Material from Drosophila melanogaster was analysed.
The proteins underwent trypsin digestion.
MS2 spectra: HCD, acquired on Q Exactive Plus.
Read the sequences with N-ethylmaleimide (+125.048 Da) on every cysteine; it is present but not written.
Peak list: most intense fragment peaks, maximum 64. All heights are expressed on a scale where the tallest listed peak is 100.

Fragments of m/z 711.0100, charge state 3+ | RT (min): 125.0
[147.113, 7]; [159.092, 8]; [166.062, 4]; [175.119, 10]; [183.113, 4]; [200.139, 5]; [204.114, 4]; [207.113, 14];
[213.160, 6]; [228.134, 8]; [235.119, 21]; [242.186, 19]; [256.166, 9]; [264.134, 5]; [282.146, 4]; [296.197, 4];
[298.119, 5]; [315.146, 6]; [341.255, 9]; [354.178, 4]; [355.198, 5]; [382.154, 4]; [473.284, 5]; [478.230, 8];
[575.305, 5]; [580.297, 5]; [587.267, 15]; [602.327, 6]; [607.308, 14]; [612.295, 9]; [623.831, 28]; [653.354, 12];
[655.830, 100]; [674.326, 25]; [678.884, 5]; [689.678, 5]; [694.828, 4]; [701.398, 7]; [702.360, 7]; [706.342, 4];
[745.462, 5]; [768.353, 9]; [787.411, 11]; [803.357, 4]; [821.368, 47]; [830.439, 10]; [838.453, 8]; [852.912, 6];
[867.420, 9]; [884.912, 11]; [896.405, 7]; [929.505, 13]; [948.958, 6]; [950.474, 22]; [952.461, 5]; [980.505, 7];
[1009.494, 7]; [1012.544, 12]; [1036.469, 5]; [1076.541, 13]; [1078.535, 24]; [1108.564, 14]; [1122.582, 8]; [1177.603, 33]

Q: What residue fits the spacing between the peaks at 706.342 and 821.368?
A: With a residue mass of 115.027, aspartate (D) matches the gap of 115.026.

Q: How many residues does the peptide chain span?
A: Length: 18 residues.

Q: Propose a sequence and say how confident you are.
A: SFKDEVDPHM[+15.9949]VEVEALNR (99%)

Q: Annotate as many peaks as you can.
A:
655.83,y11(2+)
821.37,b7
623.83,y11-64(2+)
607.31,y10(2+)
207.11,a2
1076.54,y9
929.51,y8
1012.54,y9-64
884.91,y15(2+)
175.12,y1
830.44,y7
478.23,b4
701.40,y6
948.96,y16(2+)
602.33,y5
852.91,y15-64(2+)
689.68,parent-64(3+)
575.31,y10-64(2+)
473.28,y4
382.15,internal PHM[+15.9949]
706.34,b6
803.36,b7-18

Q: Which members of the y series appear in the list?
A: y1, y4, y5, y6, y7, y8, y9, y10, y11, y15 and y16.

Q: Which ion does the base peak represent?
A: The ion observed at m/z 655.830 is y11(2+). It represents the last 11 residues (PHMVEVEALNR), charge 2+.

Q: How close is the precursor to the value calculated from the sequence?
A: The theoretical m/z is 711.0090, which gives an error of +1.4 ppm.

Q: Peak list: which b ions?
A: b4, b6 and b7.